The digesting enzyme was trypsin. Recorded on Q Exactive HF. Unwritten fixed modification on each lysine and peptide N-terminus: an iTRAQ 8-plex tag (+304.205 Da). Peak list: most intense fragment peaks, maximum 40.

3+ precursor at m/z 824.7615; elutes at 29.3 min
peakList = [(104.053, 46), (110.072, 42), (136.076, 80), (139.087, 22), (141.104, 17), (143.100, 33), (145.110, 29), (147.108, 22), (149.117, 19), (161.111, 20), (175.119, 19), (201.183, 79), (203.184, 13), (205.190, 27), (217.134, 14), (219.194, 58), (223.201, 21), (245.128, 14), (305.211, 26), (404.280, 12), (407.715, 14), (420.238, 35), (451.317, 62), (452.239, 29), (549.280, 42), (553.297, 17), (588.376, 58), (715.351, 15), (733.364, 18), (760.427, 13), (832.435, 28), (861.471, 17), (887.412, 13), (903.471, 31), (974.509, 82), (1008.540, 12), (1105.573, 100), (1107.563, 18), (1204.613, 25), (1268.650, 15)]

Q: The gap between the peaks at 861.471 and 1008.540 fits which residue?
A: Gap: 147.069 | Match: phenylalanine (F) | Residue mass: 147.068

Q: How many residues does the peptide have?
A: 17 residues long.

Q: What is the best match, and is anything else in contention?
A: DEPSVAAMVYPFTGDHK 99%

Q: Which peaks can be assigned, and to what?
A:
ion	m/z
b7	974.509
Imm-Y	136.076
y1	451.317
y2	588.376
Imm-M	104.053
b2	549.280
Imm-H	110.072
b1	420.238
b6	903.471
b5	832.435
cleaved tag	305.211
b9	1204.613
b4	733.364
y5	861.471
y7++	553.297
b4-H2O	715.351
y8	1268.650
int. PF-CO	217.134
int. PF	245.128
y4	760.427
y6	1008.540

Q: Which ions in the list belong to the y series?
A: y1, y2, y4, y5, y6, y7 and y8.

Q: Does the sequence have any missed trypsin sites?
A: Missed cleavages: none.